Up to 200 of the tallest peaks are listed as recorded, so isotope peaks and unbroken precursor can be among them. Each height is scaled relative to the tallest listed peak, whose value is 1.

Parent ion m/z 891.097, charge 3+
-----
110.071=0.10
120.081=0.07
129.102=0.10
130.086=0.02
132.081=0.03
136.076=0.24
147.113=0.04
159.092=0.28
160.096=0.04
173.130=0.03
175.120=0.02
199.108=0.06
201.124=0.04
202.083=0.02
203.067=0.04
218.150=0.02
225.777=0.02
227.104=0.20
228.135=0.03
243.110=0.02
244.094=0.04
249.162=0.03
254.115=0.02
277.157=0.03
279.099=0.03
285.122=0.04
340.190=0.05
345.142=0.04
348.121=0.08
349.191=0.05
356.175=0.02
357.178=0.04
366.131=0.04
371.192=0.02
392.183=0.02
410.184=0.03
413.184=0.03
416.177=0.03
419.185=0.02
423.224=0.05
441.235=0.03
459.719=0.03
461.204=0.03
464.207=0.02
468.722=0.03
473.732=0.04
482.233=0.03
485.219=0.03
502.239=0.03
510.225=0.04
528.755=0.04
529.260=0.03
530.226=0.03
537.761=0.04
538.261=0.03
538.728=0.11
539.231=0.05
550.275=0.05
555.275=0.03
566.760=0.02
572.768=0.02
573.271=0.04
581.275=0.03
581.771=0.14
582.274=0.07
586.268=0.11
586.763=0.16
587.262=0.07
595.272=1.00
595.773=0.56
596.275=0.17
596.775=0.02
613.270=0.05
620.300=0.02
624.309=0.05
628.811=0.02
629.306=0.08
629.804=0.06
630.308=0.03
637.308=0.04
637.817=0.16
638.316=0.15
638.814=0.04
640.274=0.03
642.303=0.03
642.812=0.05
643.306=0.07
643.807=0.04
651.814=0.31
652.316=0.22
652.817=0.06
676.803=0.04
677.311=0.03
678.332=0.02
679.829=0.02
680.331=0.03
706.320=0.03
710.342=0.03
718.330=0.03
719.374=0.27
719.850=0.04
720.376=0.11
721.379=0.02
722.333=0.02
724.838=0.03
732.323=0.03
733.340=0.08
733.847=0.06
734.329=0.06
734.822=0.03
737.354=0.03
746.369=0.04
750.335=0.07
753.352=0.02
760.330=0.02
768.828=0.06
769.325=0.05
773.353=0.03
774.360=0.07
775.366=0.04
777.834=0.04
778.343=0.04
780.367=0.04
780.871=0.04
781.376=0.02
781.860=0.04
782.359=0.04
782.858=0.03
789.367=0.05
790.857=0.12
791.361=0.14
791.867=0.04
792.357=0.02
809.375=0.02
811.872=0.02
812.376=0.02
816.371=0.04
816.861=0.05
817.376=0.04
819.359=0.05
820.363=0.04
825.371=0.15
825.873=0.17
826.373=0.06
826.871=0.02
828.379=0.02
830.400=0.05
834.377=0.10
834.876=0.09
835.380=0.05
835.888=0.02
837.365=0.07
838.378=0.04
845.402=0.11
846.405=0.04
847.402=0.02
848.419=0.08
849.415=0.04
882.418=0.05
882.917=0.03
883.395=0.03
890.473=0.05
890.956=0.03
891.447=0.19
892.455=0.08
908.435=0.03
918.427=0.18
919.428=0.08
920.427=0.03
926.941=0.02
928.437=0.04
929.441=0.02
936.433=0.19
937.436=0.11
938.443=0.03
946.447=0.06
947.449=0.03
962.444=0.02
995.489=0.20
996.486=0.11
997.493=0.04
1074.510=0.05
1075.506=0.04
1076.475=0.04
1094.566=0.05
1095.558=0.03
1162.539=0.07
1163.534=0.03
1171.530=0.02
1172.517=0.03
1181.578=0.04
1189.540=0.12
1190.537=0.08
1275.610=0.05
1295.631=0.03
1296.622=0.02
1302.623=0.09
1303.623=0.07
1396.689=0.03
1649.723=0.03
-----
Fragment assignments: y1 (147.11), y2 (218.15), y3 (349.19), y7 (719.37), y8 (848.42), y9 (995.49), y10 (1094.57), y11 (1181.58), y12 (1295.63), y13 (1396.69), b3 (356.18), b4 (485.22), b4(2+) (243.11), b5 (613.27), b6 (750.34), b7 (837.37), b7(2+) (419.19), b8 (936.43), b8(2+) (468.72), b10 (1162.54), b10(2+) (581.77), b11 (1275.61), b14(2+) (789.37), y1-H2O (129.10), y1-NH3 (130.09), y2-NH3 (201.12), y8-H2O (830.40), y14-H2O(2+) (746.37), b5-H2O (595.27), b6-H2O (732.32), b7-H2O (819.36), b7-H2O(2+) (410.18), b8-H2O (918.43), b8-H2O(2+) (459.72), b10-H2O(2+) (572.77), b11-H2O(2+) (629.31), b12-H2O(2+) (679.83), b12-NH3(2+) (680.33), b13-NH3(2+) (737.35), b14-H2O(2+) (780.37), a7 (809.38), a8 (908.44), PEI internal (340.19), PSSV internal (371.19), PEIT internal (441.24), FEPS internal (461.20), PEITN internal (555.28), PSSVMA internal (573.27), Imm-H (110.07), Imm-F (120.08), b10(2+) M+1 (582.27), b5-H2O M+1 (596.28), b11-H2O(2+) M+1 (629.80), b11-H2O(2+) M+2 (630.31), y7 M+1 (720.38), y7 M+2 (721.38), b14-H2O(2+) M+1 (780.87), b14-H2O(2+) M+2 (781.38), b7-H2O M+1 (820.36), y8 M+1 (849.42), b8-H2O M+1 (919.43), b8-H2O M+2 (920.43), b8 M+1 (937.44), b8 M+2 (938.44), y9 M+1 (996.49), y9 M+2 (997.49), b10 M+1 (1163.53)
Candidate: AFHEQHSVPEITNSVFEPSSVMAK
Confidence in the match: secure, 99%
PTMs: none
Molecular formula: C118H179N31O38S
Calculated monoisotopic mass: 2670.2748 Da
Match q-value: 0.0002
Residues whose order the peaks leave open: A1-H3, P9-E10, P18-V21

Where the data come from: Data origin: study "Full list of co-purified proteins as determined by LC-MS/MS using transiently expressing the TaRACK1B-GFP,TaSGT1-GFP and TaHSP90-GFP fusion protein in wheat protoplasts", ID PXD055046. The sample comes from Triticum aestivum. Protoplasts harvested 16 h after transfection, lysed, immunoprecipitated on beads, glycine elution; SDS lysis, overnight trypsin digestion, C18 desalting; nanoLC (Easy nLC) Q Exactive LC-MS/MS, data-dependent acquisition. The peptides come from proteins digested with trypsin. Ions fragmented via HCD.